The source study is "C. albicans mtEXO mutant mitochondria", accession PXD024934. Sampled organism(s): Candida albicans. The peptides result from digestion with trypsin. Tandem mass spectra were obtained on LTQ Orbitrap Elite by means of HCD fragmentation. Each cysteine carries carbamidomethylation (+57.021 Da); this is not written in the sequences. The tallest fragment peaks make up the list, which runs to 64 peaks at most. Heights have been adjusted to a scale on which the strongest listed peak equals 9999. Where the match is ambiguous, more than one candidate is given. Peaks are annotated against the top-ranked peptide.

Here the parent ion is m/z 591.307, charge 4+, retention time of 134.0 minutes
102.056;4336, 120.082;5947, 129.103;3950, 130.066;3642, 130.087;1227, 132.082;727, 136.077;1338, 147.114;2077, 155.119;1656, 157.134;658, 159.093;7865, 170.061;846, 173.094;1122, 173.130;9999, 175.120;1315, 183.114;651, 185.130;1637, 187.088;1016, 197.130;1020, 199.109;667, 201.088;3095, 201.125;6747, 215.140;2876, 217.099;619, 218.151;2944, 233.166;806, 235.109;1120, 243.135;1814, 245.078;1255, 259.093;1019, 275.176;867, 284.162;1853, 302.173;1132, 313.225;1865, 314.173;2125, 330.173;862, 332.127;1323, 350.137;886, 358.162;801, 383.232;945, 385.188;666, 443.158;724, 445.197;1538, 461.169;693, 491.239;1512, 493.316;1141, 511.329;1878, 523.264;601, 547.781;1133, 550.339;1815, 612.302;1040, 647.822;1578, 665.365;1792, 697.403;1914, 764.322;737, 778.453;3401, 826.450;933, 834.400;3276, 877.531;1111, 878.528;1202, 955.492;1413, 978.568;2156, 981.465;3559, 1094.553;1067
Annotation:
m/z 147.114: y(1)
m/z 218.151: y(2)
m/z 834.400: y(8)
m/z 981.465: y(9)
m/z 491.239: y(9)²⁺
m/z 1094.553: y(10)
m/z 547.781: y(10)²⁺
m/z 612.302: y(11)²⁺
m/z 647.822: y(12)²⁺
m/z 313.225: b(3)
m/z 511.329: b(5)
m/z 697.403: b(6)
m/z 826.450: b(7)
m/z 955.492: b(8)
m/z 129.103: y(1)-H2O
m/z 130.087: y(1)-NH3
m/z 201.125: y(2)-NH3
m/z 197.130: b(4)-NH3²⁺
m/z 493.316: b(5)-H2O
m/z 157.134: internal-LA-CO
m/z 173.094: internal-AE-CO
m/z 185.130: internal-LA
m/z 199.109: internal-PT
m/z 201.088: internal-AE
m/z 215.140: internal-EL-CO
m/z 243.135: internal-EL
m/z 259.093: internal-EE
m/z 314.173: internal-ELA
m/z 383.232: internal-LAPT
m/z 385.188: internal-PTW
m/z 102.056: immonium E
m/z 120.082: immonium F
m/z 159.093: immonium W
Plausible peptides:
#1 KLAPTWEELAEIFGSNKDDAK: 99%
Source protein: protein disulfide-isomerase (PDI1, A0A1D8PR99)
Protein positions: 427-447
Precursor neutral mass: 2361.199 Da
Order not fixed by the main ion series: K1-A3, P4-T5, G14-D19
Probably co-isolated: SLTVLDYLVR, charge 2, m/z 589.85; its peaks: y(1) 175.120, b(3) 302.173, y(4) 550.339, y(5) 665.365, y(6) 778.453, y(8) 978.568